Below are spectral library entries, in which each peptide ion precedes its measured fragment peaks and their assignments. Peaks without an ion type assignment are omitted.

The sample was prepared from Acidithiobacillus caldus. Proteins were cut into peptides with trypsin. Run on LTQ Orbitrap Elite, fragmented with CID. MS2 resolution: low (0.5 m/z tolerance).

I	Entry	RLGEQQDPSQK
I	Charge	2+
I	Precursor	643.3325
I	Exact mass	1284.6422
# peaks
258.25  2 <y2-17>
356.94  10 <b6^2>
441.18  17 <y4-18>
456.35  3 <b4>
459.25  69 <y4>
460.39  12 <y4 M+1>
810.57  2 <b7-17>
827.42  100 <b7>
828.40  36 <b7 M+1>
1011.71  2 <b9>
Confidence: near certain

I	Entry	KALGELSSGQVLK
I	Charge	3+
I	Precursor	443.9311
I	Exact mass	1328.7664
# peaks
316.25  47 <y6^2>
350.27  100 <b7^2>
359.73  87 <y7^2>
393.75  33 <b8^2>
416.32  32 <y8^2>
499.33  69 <b5>
535.97  54 <b11^2>
544.38  64 <y5>
612.45  72 <b6>
631.46  98 <y6>
632.45  19 <y6 M+1>
718.45  50 <y7>
Confidence: near certain